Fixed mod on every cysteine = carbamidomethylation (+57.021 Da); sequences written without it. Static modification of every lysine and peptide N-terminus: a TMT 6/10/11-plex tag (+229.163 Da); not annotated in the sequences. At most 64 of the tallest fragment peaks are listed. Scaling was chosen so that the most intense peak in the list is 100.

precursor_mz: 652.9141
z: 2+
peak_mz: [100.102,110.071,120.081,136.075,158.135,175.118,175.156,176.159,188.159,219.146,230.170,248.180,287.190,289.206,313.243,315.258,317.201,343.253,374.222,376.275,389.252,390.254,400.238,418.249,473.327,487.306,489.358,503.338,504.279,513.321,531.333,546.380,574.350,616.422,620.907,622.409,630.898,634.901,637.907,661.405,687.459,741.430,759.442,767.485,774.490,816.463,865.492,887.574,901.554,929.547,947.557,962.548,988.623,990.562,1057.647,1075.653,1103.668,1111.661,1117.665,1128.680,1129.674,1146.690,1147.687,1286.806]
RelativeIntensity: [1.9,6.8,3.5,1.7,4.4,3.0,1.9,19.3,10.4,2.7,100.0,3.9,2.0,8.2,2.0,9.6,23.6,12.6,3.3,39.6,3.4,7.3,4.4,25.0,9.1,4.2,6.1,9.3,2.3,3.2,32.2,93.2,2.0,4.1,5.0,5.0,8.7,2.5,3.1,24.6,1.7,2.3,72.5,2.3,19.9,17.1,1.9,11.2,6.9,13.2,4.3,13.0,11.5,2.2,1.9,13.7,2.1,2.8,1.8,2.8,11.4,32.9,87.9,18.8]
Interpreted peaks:
mz,ion
230.170,tag ion
546.380,y3
759.442,b5
376.275,y1
531.333,b3
418.249,b2
661.405,y4
317.201,b1
774.490,y5
816.463,b6
929.547,b7
988.623,y7
887.574,y6
503.338,a3
289.206,a1
390.254,a2
901.554,a7
489.358,y2
400.238,b2-H2O
513.321,b3-H2O
741.430,b5-H2O
Best match: STLLDGLK [0.99]
PTMs: only the fixed ones
Monoisotopic mass: 1303.8117 Da
Precursor mass error: +1.5 ppm
Bond coverage: 7 of 7
From protein: Uncharacterized protein (NEMVEDRAFT_v1g247373, A7STU3)
Position in protein: 143-150
Protein's organism: Nematostella vectensis
Precursor neutral mass: 1303.814 Da
Order not fixed by the main ion series: none

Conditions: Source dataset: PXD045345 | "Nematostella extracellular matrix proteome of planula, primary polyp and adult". Source organism: Nematostella vectensis. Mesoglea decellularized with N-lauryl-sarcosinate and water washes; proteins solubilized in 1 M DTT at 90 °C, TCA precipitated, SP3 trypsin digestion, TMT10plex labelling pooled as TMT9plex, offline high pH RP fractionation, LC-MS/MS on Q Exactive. Sample details: material: decellularized mesoglea (extracellular matrix). The protease here was trypsin. Acquisition instrument: Q Exactive.